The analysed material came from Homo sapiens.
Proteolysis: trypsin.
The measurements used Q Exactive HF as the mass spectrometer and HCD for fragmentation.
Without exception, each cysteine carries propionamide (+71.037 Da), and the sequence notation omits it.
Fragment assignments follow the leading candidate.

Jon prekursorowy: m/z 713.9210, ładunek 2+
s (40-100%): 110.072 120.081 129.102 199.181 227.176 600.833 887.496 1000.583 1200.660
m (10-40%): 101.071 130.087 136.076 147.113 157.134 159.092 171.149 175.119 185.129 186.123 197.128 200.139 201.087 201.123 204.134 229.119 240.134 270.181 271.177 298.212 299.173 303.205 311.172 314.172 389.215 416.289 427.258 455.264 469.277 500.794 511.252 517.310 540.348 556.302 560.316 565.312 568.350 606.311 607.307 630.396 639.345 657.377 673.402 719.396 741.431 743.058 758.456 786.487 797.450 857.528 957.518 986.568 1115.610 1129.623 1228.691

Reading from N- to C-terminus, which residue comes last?
Residue: lysine (K).

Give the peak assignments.
147.113: y1, 204.134: y2, 389.215: y4, 517.310: y5, 630.396: y6, 758.456: y7, 887.496: y8, 1000.583: y9, 500.794: y9++, 1129.623: y10, 565.312: y10++, 1200.660: y11, 600.833: y11++, 657.377: y12++, 227.176: b2, 298.212: b3, 427.258: b4, 129.102: y1-H2O, 130.087: y1-NH3, 186.123: y2-H2O, 741.431: y7-NH3, 199.181: a2, 157.134: internal LA-CO, 185.129: internal LA, 201.087: internal AE, 314.172: internal LAE, 101.071: imm Q

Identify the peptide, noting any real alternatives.
LLAELEQLKGQGK (confidence 99%)

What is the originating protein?
Vimentin (VIM, P08670), residues 131 to 143.

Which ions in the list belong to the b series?
b2, b3 and b4.

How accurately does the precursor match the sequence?
Computed m/z 713.9168, giving +5.8 ppm error.